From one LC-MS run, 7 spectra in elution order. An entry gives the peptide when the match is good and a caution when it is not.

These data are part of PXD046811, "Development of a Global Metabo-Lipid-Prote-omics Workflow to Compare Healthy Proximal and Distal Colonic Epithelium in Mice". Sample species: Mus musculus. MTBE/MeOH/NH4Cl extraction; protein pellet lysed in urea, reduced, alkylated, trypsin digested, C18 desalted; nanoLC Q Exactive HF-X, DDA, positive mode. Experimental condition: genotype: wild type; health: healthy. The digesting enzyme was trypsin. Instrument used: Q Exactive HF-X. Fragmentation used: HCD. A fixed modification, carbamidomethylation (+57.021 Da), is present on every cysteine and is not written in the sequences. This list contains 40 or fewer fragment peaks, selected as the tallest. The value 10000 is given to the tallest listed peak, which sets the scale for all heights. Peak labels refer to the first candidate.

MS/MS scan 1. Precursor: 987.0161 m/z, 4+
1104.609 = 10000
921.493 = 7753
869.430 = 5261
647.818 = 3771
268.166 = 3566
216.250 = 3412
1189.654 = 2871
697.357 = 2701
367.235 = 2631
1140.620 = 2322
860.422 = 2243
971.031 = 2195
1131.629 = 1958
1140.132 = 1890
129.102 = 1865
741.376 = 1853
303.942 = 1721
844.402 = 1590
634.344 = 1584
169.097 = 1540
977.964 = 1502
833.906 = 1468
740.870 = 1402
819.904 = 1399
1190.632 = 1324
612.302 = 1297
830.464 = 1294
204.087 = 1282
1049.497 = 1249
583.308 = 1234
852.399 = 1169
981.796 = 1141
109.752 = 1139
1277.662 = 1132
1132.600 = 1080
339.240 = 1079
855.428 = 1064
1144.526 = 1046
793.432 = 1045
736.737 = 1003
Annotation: 634.344: y5+, 1131.629: y10+, 921.493: y17++, 971.031: y18++ +V, 1104.609: y21++ +PAV, 736.737: y21+++, 1140.132: y22++ +A, 612.302: b11++, 647.818: b12++ +A, 697.357: b13++ +V, 740.870: b14++ +S, 833.906: b15++ +W, 869.430: b16++ +A, 129.102: y1-H2O+, 860.422: b16-H2O++, 1277.662: b25-NH3++, 169.097: int AP, 268.166: int PAV, 367.235: int PAVV, 583.308: int PGSLID, 741.376: b14++ isotope
ID: KINNAHTIGCNAVSWAPAVVPGSLIDQPSGQKPNYIK
Certainty: 90%

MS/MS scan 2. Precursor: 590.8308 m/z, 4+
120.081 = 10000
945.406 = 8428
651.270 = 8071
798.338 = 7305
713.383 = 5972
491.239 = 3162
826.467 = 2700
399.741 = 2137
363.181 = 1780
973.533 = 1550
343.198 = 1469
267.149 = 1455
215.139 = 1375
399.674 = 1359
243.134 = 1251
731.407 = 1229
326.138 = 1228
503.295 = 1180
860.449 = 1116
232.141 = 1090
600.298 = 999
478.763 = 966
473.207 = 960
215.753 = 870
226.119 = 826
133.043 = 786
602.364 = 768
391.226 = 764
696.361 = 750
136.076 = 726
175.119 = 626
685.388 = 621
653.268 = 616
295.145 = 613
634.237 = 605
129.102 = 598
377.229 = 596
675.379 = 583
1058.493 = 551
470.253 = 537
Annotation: 175.119: y1+ +R, 503.295: y4+ +LQS, 602.364: y5+ +V, 731.407: y6+ +E, 478.763: y8++ +PQ, 129.102: b2++ +KK, 470.253: y8-NH3++, 226.119: int GAP, 120.081: imm(F), 136.076: imm(Y)
ID: KKIPFTDIYIGGAPQEVLQSR
Certainty: 90%
Probable co-eluting peptide: LEDKNLIFFCQMGR/3 at m/z 590.96, with 232.141: y2+, 243.134: b2+, 363.181: y3+, 491.239: y4+, 600.298: b5+, 651.270: y5+, 713.383: b6+, 798.338: y6+, 826.467: b7+, 945.406: y7+, 973.533: b8+, 1058.493: y8+

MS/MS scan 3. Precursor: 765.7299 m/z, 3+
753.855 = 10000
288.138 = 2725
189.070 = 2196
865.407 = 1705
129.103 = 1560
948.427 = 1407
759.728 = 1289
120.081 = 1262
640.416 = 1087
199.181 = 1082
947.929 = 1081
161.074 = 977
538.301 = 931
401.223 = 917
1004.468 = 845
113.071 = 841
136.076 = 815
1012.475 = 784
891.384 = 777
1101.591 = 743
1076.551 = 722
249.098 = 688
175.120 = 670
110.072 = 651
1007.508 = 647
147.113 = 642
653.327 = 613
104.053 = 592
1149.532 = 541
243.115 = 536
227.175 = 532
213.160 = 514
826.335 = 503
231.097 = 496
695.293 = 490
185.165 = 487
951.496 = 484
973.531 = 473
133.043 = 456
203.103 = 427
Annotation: 175.120: y1+ +R, 973.531: y8+, 1101.591: y9+ +Q, 951.496: y16++, 249.098: b2-NH3+, 653.327: b11-NH3++, 759.728: precursor-H2O+++, 104.053: imm(M), 110.072: imm(H)
ID: QHQLDMEALKQELQVLSER
Certainty: 60%
Probable co-eluting peptide: GMVLLCDPPYHFPDDLSYR/3 at m/z 765.69, with 189.070: b2+, 288.138: b3+, 401.223: b4+, 538.301: y4+, 865.407: y7+, 1012.475: y8+, 1149.532: y9+

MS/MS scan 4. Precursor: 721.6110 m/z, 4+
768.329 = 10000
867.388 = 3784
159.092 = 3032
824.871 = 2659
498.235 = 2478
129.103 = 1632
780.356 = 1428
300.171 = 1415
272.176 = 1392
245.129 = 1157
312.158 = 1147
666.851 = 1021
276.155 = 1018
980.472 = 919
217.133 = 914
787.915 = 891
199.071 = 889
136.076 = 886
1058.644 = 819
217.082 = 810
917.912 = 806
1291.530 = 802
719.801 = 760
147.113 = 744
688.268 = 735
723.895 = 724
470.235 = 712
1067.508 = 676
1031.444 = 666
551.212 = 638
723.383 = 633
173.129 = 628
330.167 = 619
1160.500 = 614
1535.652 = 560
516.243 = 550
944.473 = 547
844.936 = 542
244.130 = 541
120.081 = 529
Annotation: 147.113: y1+ +K, 780.356: y7+, 867.388: y8+ +S, 980.472: y9+ +L, 1067.508: y10+ +S, 244.130: b2+ +DK, 666.851: b11++, 787.915: b13++ +LE, 844.936: b14++ +N, 129.103: y1-H2O+, 120.081: imm(F)
ID: DKLIAEMDRFLLENQSLSGSCESLK
Certainty: 90%
Probable co-eluting peptide: ESIWLPFMETELHCDEK/3 at m/z 721.99, with 217.082: b2+, 276.155: y2+, 330.167: b3+, 516.243: b4+, 551.212: y4+, 688.268: y5+, 1031.444: y8+, 1291.530: y10+, 1535.652: y12+

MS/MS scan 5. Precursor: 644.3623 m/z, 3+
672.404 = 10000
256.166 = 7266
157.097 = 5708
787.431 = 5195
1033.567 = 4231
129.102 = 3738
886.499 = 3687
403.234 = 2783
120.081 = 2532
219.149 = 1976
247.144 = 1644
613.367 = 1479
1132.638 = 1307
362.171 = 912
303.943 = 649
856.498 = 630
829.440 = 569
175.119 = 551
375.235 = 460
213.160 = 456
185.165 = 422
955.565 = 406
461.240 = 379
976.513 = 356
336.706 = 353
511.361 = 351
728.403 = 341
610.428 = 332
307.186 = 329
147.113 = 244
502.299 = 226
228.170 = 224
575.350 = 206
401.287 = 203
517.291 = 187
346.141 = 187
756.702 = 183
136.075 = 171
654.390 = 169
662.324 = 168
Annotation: 175.119: y1+ +R, 401.287: y3+ +LL, 613.367: y5+ +PD, 307.186: y5++, 829.440: y7+ +TD, 976.513: y8+ +F, 511.361: b5+, 610.428: b6+ +V, 856.498: b8+ +MD, 955.565: b9+ +V, 120.081: imm(F)
ID: KLVAVVMDVFTDPDLLR
Certainty: 90%

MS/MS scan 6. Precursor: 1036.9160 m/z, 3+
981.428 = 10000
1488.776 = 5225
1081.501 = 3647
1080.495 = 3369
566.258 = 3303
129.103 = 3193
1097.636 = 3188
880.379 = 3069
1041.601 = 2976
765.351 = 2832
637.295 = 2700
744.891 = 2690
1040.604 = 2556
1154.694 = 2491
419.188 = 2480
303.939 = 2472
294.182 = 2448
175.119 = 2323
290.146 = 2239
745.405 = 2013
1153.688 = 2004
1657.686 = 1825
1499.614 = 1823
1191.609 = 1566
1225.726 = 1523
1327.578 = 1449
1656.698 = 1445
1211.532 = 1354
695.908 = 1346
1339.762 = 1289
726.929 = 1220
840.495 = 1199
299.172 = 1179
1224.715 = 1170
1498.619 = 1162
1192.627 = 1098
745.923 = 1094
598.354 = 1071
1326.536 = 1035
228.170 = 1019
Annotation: 175.119: y1+ +R, 1191.609: y10+, 1488.776: y13+ +PTV, 744.891: y13++, 1097.636: b10+, 695.908: b13-H2O++
ID: LRVQELSLSAPLTVLPTVTCEDTIAILR
Certainty: 60%
Probable co-eluting peptide: VKLQELESLIANLGTGDDMVTDQAFEDR/3 at m/z 1036.51, with 228.170: b2+, 290.146: y2+, 419.188: y3+, 566.258: y4+, 598.354: b5+, 637.295: y5+, 765.351: y6+, 880.379: y7+, 981.428: y8+, 1040.604: b9+, 1080.495: y9+, 1153.688: b10+, 1211.532: y10+, 1224.715: b11+, 1498.619: y13+

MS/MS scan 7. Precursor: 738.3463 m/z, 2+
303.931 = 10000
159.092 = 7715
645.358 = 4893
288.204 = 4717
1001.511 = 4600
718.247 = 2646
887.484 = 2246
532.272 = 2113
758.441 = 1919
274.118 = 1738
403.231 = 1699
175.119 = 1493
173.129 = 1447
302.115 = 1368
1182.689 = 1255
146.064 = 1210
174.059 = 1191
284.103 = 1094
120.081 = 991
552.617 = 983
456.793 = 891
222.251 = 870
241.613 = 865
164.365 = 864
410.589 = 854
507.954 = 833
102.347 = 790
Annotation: 175.119: y1+ +R, 288.204: y2+ +I, 403.231: y3+ +D, 532.272: y4+ +E, 645.358: y5+ +L, 758.441: y6+ +I, 887.484: y7+ +E, 174.059: b1+ +[+42.0106]-M, 718.247: b5+, 146.064: a1+, 274.118: int DW-CO, 302.115: int DW, 159.092: imm(W)
ID: [+42.0106]-MDWNEILEDIR
Certainty: 99%